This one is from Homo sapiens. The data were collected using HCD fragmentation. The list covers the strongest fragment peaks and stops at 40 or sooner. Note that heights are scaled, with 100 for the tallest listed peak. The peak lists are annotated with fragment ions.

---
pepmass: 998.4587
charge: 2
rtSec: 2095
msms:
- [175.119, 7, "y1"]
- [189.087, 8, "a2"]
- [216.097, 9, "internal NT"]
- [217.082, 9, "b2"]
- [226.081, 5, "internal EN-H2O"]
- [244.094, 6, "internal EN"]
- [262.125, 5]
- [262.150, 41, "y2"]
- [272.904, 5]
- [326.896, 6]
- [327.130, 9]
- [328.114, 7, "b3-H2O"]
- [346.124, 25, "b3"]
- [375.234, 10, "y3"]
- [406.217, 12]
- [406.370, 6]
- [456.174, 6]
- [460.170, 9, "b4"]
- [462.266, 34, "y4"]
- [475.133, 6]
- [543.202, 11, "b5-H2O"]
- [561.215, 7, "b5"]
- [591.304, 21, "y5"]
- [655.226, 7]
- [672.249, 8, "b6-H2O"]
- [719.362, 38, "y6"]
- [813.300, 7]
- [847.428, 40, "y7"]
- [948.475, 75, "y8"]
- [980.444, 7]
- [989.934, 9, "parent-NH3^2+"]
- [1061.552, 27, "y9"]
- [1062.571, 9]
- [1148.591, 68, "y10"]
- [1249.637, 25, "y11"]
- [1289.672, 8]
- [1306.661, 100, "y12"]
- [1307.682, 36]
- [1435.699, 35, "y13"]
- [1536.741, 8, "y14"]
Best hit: SEENTEGTSLTQQESLSR
Chance of being right: 99%
Also possible: none in contention
Modifications: none; Calculated monoisotopic mass: 1994.9029 Da; Protein match: Interleukin-20 receptor subunit alpha (IL20RA, Q9UHF4); Species: Homo sapiens; Precursor neutral mass: 1994.903 Da; Order taken from the database: S1-E2